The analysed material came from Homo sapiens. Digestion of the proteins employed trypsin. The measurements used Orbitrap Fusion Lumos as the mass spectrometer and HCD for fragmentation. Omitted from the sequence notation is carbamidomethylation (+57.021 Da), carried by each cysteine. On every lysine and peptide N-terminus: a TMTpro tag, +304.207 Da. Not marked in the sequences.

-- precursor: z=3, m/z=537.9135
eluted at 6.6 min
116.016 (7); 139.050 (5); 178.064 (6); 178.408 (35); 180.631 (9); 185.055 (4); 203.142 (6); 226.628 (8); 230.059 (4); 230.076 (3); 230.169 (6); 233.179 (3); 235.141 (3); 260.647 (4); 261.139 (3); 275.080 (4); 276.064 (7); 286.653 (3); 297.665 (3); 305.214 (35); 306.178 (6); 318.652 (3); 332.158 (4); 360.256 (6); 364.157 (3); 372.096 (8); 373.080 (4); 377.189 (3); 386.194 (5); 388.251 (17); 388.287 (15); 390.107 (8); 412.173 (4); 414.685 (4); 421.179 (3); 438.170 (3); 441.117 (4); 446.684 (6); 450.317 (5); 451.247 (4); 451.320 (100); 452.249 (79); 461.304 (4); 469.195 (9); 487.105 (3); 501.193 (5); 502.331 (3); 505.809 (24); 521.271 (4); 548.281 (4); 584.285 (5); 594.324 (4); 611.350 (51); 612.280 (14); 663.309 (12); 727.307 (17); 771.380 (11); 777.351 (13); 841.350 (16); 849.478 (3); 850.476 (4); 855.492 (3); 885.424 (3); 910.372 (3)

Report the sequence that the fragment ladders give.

The precursor ion at m/z 537.9135 carries charge 3+, so its neutral mass is 1610.719 Da.

In the y series, reading runs from the C-terminus and begins at water plus a proton (19.018):
y1 451.320: +432.302 = K(+304.21)
y2 611.350: +160.030 = C(+57.02)
y3 771.380: +160.030 = C(+57.02)
y4 885.424: +114.044 = N
Gap from the last y ion to MH+: 726.30 = a gap (residues unknown)

Beginning at a proton (1.007), read the b ions from the N-terminus:
b1 452.249: +451.242 = M(+15.99) with the terminal +304.21
b2 612.280: +160.031 = C(+57.02)
b3 727.307: +115.027 = D
b4 841.350: +114.043 = N
Interval from the last b ion to the full peptide (MH+ less H2O): 752.37 = a gap (residues unknown)

The matching peptide is M[+15.9949]CDNCCK; 1610.717 Da is its calculated mass.

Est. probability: 99%
Ion assignments: int(DN) (230.076), int(NC) (275.080), int(CD) (276.064), y2-NH3 2+ (297.665), cleaved tag (305.214), y2 2+ (306.178), y3 2+ (386.194), int(CDN) (390.107), y1 (451.320), b1 (452.249), b2-CH4SO (548.281), a2 (584.285), y2-NH3 (594.324), y2 (611.350), b2 (612.280), b3-CH4SO (663.309), b3 (727.307), y3 (771.380), b4-CH4SO (777.351), b4 (841.350), y4 (885.424)